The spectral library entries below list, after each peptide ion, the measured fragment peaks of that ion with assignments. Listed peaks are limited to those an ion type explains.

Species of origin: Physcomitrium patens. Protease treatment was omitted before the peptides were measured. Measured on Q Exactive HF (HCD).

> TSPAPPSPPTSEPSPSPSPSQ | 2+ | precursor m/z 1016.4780
169.097|12 = int PA
185.092|8 = int SP
234.108|13 = y2+
264.134|7 = int PPS-H2O
268.129|9 = b3-H2O+
282.145|19 = int PPS
286.140|5 = b3+
313.151|8 = y3-H2O+
329.182|4 = a4+
331.161|100 = y3+
339.166|6 = b4-H2O+
357.177|15 = b4+
369.177|9 = int PSPS
418.194|5 = y4+
450.235|8 = int PAPPS
497.235|5 = y5-H2O+
512.236|6 = int PPTSE
515.247|72 = y5+
602.277|6 = y6+
610.319|5 = a7+
620.304|14 = b7-H2O+
638.314|36 = b7+
699.331|48 = y7+
786.362|5 = y8+
883.416|60 = y9+
933.467|7 = b10+
1020.496|5 = b11+
1099.490|6 = y11+
1131.531|10 = b12-H2O+
1149.542|36 = b12+
1297.587|5 = y13+
1315.618|6 = b14-H2O+
1333.625|21 = b14+
1376.631|9 = y14-H2O+
1394.643|100 = y14+
1481.679|6 = y15+
1499.700|10 = b16-H2O+
1517.711|30 = b16+
1675.780|54 = y17+
1683.784|8 = b18-H2O+
1701.795|22 = b18+
ID confidence: very high, 99%